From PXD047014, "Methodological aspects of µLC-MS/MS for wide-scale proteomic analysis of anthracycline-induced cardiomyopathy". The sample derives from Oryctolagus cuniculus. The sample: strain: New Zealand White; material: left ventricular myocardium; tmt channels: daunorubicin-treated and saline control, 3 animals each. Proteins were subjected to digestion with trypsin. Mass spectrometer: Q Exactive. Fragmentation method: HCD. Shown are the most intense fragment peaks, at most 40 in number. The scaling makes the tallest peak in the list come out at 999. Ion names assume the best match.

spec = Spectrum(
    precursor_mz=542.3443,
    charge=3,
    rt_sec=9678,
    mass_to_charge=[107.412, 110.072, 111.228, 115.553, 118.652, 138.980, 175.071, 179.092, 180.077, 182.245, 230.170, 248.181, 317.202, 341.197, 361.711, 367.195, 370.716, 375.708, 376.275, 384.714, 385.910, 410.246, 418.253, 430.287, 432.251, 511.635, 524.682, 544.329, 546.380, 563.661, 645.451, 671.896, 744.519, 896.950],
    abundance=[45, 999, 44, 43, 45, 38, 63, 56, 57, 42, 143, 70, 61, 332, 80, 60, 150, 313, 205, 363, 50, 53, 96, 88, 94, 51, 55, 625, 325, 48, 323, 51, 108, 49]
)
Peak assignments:
376.28: y1+ +K[+229.1629]
546.38: y3+ +GL
645.45: y4+ +V
744.52: y5+ +V
317.20: b1+ +[+229.1629]-S
430.29: b2+ +I
544.33: b3+ +N
341.20: b4++ +H
384.71: b5++ +S
375.71: b5-H2O++
432.25: b6-H2O++
110.07: H immonium
230.17: cleaved tag
Putative peptide: [+229.1629]-SINHSLVVGLK[+229.1629]
How sure: near certain, 99%
Mods: a TMT 6/10/11-plex tag on the N-terminus and a TMT 6/10/11-plex tag on K11 | Chemical formula: C68[13C]8H131N17[15N]2O19 | Calculated monoisotopic mass: 1624.0078 Da | Matched intensity: 76% | Bonds covered: 9 of 10 | Source protein: Protein-glutamine gamma-glutamyltransferase 2 (TGM2, A0A5F9DES5) | Taxon: Oryctolagus cuniculus | Precursor neutral mass: 1624.011 Da | Order taken from the database: G9-L10